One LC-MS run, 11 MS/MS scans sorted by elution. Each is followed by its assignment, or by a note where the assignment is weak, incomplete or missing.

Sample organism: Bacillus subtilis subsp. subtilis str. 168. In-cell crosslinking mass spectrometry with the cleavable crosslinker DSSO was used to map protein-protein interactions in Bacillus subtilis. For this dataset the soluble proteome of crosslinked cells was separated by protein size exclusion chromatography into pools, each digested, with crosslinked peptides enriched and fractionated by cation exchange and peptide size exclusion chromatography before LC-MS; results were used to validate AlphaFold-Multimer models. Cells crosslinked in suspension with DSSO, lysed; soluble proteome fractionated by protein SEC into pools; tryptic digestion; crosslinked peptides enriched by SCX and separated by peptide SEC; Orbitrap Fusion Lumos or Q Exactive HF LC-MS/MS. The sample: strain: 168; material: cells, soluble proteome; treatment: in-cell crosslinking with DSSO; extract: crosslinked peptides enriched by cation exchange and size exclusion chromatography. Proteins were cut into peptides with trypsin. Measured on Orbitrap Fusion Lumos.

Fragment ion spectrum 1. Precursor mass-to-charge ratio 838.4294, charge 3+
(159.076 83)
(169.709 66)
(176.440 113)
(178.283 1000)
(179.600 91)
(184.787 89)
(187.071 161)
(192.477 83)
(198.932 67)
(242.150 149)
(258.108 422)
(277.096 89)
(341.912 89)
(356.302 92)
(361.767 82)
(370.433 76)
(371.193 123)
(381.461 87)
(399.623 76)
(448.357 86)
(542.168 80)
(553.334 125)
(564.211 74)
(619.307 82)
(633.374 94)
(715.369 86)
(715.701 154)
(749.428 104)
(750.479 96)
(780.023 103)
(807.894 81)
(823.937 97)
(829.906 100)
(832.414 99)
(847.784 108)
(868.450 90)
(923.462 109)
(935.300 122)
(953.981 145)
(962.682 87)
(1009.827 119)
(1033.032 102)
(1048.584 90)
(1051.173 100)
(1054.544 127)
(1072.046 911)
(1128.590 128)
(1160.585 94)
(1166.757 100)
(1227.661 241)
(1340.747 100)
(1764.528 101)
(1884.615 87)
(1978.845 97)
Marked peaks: y7 = 619.307, y19 2+ = 923.462, y22 2+ = 1072.046, y23 2+ = 1128.590, b2 = 187.071, b3 = 258.108, b4 = 371.193, a2 = 159.076
Top candidate: GEALPSIASVSHLEITTSTGEGAGTK
Probability correct: 60%
Not ruled out: other [40%]

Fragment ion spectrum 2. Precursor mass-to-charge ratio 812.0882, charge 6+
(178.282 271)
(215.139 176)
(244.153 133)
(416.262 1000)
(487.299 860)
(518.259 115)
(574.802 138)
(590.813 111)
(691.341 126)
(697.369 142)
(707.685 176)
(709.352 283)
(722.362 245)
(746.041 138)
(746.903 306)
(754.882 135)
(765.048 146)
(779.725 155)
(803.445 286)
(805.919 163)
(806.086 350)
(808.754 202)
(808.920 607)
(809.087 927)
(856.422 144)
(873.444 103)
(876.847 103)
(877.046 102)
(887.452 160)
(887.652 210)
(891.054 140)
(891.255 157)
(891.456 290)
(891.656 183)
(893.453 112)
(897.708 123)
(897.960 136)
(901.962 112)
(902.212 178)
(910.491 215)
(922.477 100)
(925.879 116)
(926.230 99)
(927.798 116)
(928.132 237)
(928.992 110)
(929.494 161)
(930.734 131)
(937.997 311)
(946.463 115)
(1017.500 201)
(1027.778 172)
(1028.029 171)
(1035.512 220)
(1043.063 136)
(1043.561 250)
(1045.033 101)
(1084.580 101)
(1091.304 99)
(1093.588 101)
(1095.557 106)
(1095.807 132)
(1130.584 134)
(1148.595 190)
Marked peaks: none made
Top candidate: no confident match

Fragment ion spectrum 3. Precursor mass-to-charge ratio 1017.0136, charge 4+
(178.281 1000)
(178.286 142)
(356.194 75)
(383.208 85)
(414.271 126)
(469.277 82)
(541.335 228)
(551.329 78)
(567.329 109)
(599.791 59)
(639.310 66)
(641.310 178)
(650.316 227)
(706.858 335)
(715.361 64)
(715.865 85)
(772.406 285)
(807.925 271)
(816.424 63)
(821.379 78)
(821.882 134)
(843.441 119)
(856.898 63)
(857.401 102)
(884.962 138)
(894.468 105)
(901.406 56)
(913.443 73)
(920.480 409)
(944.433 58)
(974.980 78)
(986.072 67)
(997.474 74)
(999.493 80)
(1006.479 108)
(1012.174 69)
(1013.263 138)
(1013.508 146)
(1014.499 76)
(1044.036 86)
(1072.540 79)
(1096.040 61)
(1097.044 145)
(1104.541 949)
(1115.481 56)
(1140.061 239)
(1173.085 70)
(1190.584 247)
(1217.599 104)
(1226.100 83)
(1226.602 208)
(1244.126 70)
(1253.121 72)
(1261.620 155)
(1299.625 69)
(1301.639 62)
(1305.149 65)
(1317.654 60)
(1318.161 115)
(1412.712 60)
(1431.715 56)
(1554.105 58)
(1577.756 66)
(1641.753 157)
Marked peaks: y4 = 414.271, y5 = 551.329, y14 = 1641.753, y14 2+ = 821.379, y15 2+ = 856.898, y16 2+ = 913.443, y17 2+ = 1006.479, y19 2+ = 1104.541, y20 2+ = 1140.061, y21 2+ = 1190.584, y22 2+ = 1226.100, y23 2+ = 1261.620, y24 2+ = 1318.161, b4 = 356.194, b5 = 469.277, b9 = 901.406, b10 = 1014.499, y14-CH4SO = 1577.756, y19-CH4SO 2+ = 1072.540, y22-NH3 2+ = 1217.599, b10-NH3 = 997.474, b13-H2O = 1299.625, b14-H2O = 1412.712, internal PVW = 383.208, internal PVWIA = 567.329, y14 2+ 13C = 821.882, y15 2+ 13C = 857.401, y22 2+ 13C = 1226.602
Top candidate: LANGIADDMLTTTLLAATAPVWIAPAM[Oxidation]NVHM[Oxidation]YDHPAVK
Probability correct: 90%
Not ruled out: none
Error: +1.1 ppm
Backbone bonds with an ion: 16 of 37
Protein match: Coenzyme A biosynthesis bifunctional protein CoaBC (coaBC, O35033)

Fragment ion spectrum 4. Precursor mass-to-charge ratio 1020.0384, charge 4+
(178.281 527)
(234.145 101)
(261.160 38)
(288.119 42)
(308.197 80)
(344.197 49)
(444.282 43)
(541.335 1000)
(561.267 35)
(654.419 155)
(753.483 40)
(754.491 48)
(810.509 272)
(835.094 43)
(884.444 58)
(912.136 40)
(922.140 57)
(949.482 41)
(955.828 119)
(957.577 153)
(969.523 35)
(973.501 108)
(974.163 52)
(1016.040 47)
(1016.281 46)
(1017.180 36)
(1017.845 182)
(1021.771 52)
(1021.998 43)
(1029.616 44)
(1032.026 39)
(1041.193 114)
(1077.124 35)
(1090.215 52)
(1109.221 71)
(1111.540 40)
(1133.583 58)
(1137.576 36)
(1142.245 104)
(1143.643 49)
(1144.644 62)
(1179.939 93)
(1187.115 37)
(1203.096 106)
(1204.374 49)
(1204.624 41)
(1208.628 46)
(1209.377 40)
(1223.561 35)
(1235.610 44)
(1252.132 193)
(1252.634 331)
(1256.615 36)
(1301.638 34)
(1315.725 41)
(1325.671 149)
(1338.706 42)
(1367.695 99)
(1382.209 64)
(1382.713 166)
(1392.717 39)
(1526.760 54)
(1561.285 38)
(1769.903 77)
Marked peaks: y2 = 234.145, y4 = 444.282, y5 = 541.335, y6 = 654.419, y7 = 753.483, y8 = 810.509, y9 = 957.577, y11 = 1143.643, y13 = 1315.725, b29 3+ = 1017.180, internal TAD = 288.119, internal LPP = 308.197, y11 13C = 1144.644
Top candidate: AAYPIHM[Oxidation]INNIVTPSMAGHPSAIVFLTADAFGVLPPISK
Probability correct: 55%
Not ruled out: AAYPIHMINNIVTPSM[Oxidation]AGHPSAIVFLTADAFGVLPPISK [35%]
These differ only in where the modification sits.
Protein match: Phosphoenolpyruvate carboxykinase (ATP) (pckA, P54418)

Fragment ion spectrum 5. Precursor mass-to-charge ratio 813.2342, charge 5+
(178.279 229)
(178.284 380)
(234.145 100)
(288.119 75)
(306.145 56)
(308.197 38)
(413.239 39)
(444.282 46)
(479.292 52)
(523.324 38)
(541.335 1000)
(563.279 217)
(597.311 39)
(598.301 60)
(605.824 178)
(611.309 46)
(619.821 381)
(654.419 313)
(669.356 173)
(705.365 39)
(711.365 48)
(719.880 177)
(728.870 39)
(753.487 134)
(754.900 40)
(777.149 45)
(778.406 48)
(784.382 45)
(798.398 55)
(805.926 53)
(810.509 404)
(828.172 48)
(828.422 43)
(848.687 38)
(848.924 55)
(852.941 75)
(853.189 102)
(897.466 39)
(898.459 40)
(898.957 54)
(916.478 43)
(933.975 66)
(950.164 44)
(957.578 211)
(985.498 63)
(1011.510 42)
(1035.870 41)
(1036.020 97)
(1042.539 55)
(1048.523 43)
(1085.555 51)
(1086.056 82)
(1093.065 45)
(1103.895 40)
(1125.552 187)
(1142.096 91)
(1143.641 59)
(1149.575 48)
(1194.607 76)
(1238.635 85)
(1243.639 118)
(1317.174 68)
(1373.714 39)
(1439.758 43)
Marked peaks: y2 = 234.145, y4 = 444.282, y5 = 541.335, y6 = 654.419, y7 = 753.487, y8 = 810.509, y9 = 957.578, y9 2+ = 479.292, y11 = 1143.641, b3 = 306.145, b7 = 784.382, b8 = 897.466, b9 = 1011.510, b10 = 1125.552, b10 2+ = 563.279, b11 = 1238.635, b11 2+ = 619.821, b12 2+ = 669.356, b13 2+ = 719.880, b24 2+ = 1243.639, b25 2+ = 1317.174, b26 2+ = 1373.714, y5-H2O = 523.324, b11-NH3 2+ = 611.309, b13-NH3 2+ = 711.365, internal TAD = 288.119, internal LPP = 308.197
Top candidate: AAYPIHMINNIVTPSMAGHPSAIVFLTADAFGVLPPISK via the M+1 peak
Probability correct: 90%
Not ruled out: none
Backbone bonds with an ion: 19 of 38

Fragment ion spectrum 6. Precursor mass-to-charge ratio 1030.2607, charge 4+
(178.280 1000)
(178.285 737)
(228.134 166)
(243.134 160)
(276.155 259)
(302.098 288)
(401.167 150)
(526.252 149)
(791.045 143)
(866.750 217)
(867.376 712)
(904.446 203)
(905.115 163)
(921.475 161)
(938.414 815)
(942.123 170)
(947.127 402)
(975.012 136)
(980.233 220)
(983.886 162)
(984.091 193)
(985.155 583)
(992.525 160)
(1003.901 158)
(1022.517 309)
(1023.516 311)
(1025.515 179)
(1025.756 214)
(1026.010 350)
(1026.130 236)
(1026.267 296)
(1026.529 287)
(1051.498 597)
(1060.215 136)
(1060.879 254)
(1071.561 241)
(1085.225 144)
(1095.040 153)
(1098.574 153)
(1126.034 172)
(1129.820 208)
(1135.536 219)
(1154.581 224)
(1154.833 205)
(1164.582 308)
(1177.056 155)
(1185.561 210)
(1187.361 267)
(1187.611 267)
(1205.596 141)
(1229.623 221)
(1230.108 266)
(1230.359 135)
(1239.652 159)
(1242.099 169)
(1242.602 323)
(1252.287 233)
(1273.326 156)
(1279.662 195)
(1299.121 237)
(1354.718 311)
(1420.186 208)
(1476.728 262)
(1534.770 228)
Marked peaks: none made
Top candidate: unidentified

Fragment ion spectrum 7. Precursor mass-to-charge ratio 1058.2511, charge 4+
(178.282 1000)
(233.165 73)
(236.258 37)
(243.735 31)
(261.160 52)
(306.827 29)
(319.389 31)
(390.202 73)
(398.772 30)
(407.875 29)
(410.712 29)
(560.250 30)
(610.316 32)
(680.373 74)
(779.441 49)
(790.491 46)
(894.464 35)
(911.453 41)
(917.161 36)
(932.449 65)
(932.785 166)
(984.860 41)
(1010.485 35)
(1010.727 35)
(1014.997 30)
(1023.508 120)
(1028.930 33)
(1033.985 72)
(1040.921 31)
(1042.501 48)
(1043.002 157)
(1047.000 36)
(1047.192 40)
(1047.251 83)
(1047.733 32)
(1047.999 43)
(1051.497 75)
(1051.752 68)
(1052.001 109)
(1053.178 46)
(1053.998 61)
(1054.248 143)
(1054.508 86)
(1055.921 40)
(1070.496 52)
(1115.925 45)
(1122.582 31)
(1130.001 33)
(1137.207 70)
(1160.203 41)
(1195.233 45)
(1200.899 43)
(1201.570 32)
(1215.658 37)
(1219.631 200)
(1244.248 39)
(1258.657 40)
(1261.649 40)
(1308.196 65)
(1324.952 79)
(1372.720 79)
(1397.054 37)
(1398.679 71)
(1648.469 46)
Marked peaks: none made
Top candidate: unknown

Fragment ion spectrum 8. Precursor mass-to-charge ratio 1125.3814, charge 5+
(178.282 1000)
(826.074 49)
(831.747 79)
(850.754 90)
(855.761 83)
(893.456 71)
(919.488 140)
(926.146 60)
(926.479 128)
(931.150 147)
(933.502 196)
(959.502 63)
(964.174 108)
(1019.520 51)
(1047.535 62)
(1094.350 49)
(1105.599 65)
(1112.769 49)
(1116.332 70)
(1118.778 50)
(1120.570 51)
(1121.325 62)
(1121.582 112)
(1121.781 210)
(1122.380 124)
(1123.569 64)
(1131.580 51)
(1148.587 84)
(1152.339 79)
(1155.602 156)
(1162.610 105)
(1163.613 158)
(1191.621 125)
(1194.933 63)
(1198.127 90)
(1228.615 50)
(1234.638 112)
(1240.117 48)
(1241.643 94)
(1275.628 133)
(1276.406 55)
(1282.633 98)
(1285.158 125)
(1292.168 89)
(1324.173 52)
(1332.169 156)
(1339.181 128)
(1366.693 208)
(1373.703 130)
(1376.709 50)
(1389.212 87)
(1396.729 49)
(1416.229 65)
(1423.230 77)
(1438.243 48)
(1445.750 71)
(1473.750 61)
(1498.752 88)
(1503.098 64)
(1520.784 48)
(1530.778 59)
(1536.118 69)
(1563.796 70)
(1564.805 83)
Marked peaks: none made
Top candidate: no reliable match

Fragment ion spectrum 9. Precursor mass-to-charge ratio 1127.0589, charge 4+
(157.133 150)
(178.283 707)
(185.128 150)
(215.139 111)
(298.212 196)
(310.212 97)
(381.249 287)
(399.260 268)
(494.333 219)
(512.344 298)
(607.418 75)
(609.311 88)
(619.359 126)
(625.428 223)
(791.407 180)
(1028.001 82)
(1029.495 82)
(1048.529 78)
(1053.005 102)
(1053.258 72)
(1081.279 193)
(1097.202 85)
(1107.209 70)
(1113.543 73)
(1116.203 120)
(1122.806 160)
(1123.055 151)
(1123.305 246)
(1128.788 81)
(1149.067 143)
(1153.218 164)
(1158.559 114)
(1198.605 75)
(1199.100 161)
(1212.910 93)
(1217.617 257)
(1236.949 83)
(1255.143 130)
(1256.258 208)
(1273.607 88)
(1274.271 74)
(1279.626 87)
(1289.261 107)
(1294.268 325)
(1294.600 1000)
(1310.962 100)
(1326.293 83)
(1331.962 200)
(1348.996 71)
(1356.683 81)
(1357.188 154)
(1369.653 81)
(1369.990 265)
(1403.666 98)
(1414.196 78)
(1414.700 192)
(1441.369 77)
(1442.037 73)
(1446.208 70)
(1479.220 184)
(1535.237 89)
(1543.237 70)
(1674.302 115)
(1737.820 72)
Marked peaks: y5 = 619.359, y7 = 791.407, y11 = 1217.617, y11 2+ = 609.311, y18 2+ = 1048.529, y24 2+ = 1356.683, y25 2+ = 1414.196, y27 2+ = 1543.237, y30 3+ = 1158.559, y31 3+ = 1212.910, y33 3+ = 1294.268, y34 3+ = 1331.962, y35 3+ = 1369.653, b2 = 185.128, b3 = 298.212, b4 = 399.260, b5 = 512.344, b6 = 625.428, b4-H2O = 381.249, b5-H2O = 494.333, b6-H2O = 607.418, a2 = 157.133, parent-NH3 4+ = 1122.806, parent-NH3 4+ 13C = 1123.055, parent-NH3 4+ 13C2 = 1123.305, y33 3+ 13C = 1294.600, y24 2+ 13C = 1357.188, y35 3+ 13C = 1369.990, y25 2+ 13C = 1414.700
Top candidate: ALLTLIDEYQM[Oxidation]LEEDGFIVAEHDREVELPETVGDLVMTR
Probability correct: 90%
Not ruled out: none
Error: +0.8 ppm
Backbone bonds with an ion: 14 of 38
Protein match: Putative rRNA methyltransferase YlbH (ylbH, O34331)

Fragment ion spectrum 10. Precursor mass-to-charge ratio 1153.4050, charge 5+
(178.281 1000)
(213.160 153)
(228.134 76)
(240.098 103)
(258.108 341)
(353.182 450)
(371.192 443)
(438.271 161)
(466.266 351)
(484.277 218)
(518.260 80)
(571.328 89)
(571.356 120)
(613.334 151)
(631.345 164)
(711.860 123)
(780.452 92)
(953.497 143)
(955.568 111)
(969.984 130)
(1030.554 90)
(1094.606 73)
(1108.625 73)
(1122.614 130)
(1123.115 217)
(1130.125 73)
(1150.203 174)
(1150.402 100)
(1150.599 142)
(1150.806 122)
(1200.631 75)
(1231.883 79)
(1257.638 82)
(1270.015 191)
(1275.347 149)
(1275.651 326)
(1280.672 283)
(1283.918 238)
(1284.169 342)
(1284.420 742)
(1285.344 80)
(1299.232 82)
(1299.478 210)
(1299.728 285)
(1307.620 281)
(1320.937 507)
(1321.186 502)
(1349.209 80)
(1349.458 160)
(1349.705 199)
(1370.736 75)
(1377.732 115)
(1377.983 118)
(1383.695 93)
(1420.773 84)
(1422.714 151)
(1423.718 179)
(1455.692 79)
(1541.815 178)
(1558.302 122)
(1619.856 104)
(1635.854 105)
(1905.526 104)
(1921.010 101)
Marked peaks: none made
Top candidate: none found

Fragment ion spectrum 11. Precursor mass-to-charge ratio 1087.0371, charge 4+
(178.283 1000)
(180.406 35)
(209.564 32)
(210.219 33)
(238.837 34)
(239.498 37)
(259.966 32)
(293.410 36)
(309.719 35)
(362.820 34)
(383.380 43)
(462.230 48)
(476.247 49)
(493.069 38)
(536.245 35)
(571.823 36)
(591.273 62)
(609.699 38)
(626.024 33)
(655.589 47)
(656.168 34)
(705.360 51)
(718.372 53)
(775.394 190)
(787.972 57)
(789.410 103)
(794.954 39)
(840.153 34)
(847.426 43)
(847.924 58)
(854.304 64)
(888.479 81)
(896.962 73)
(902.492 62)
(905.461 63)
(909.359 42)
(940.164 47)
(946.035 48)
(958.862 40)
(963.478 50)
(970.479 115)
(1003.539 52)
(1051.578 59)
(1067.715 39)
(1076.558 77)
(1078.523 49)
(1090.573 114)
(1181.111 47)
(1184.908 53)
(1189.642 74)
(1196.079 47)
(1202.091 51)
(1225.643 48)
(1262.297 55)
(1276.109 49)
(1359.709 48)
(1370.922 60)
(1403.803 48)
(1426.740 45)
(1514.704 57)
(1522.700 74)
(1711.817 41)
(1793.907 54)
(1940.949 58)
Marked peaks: none made
Top candidate: unassigned